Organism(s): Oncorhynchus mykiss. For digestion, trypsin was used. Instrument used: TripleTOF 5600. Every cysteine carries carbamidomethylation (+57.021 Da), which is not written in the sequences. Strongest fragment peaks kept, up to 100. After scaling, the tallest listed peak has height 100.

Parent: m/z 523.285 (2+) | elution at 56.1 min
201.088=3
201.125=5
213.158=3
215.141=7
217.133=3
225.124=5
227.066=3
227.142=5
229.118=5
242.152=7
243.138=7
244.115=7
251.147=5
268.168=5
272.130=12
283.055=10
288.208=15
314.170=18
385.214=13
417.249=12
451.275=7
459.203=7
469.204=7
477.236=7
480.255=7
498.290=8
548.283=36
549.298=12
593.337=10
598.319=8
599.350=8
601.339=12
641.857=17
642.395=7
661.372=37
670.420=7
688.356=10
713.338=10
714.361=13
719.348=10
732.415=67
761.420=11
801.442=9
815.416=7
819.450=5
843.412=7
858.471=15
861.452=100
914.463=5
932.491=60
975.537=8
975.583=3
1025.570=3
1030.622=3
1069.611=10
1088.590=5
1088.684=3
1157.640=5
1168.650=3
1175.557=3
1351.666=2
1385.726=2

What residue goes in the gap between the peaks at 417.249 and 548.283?
Gap of 131.034 observed, consistent with residue mass 131.040 for methionine (M).

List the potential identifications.
#1 LAEALMELR, 90%

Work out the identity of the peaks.
y2 at 288.21, y3 at 417.25, y4 at 548.28, y5 at 661.37, y6 at 732.42, y7 at 861.45, y8 at 932.49, b3 at 314.17, b4 at 385.21, b5 at 498.29, y8-H2O at 914.46, internal-AE at 201.09

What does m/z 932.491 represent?
You are looking at y8 at m/z 932.491, which corresponds to the last 8 residues (AEALMELR), charge 1+.

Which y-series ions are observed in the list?
y2, y3, y4, y5, y6, y7 and y8.

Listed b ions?
b3, b4 and b5.

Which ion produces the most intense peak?
The peak at m/z 861.452 comes from y7, that is, the last 7 residues (EALMELR), charge 1+.